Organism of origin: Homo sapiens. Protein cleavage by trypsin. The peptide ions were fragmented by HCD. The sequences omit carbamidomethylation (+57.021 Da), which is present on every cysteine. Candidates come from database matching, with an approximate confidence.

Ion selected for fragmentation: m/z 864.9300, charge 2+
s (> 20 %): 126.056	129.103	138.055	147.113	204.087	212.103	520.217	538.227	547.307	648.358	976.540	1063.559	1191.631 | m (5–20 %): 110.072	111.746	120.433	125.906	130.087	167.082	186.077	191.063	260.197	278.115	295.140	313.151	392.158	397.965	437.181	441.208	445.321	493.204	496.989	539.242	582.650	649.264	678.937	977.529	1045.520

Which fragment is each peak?
y1 +K 147.11, y2 +L 260.20, y5 +GTE 547.31, y6 +T 648.36, y9 +LSQ 976.54, y10 +S 1063.56, y11 +Q 1191.63, b4 437.18, b5 +T 538.23, y1-H2O 129.10, y1-NH3 130.09, b5-H2O 520.22, b6-NH3 649.26, a3 295.14, NP internal 212.10, PNT internal 313.15, PNTQ internal 441.21

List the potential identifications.
- [Gln->pyro-Glu]-QNPNTQSLSQTGTELK (prob. 0.90)

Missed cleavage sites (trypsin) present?
It has none.